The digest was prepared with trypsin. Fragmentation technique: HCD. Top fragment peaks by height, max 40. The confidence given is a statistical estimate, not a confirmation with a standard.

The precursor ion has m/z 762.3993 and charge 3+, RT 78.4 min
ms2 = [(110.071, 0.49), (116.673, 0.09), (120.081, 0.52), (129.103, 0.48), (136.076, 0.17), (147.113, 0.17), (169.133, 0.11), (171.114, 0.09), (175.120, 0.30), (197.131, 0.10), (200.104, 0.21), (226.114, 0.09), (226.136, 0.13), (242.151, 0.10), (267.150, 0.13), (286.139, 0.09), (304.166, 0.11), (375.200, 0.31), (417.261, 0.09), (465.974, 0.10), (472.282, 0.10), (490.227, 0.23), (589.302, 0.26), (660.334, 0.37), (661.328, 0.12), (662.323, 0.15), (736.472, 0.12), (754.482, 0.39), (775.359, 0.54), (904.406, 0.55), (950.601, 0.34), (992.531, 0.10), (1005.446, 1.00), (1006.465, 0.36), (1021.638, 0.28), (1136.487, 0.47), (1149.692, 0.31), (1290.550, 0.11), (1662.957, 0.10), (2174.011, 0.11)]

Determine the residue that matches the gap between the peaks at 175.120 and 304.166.
The match is glutamate (E): gap 129.046, residue mass 129.043.

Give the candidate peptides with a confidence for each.
KILLQGTPVAQMTEDAIDGER - 0.99

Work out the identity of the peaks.
y9: 1005.446
y8: 904.406
y7: 775.359
y10: 1136.487
b7: 754.482
y6: 660.334
b9: 950.601
b11: 1149.692
y1: 175.120
b10: 1021.638
y5: 589.302
internal-AQ: 200.104
b7-H2O: 736.472
y2: 304.166
b3-H2O 2+: 169.133
internal-PV: 197.131
internal-LQ: 242.151
internal-VA: 171.114
internal-IDG: 286.139
b8-H2O 2+: 417.261

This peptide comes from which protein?
Complement C3 (C3, Q2UVX4, Bos taurus), residues 978 to 998.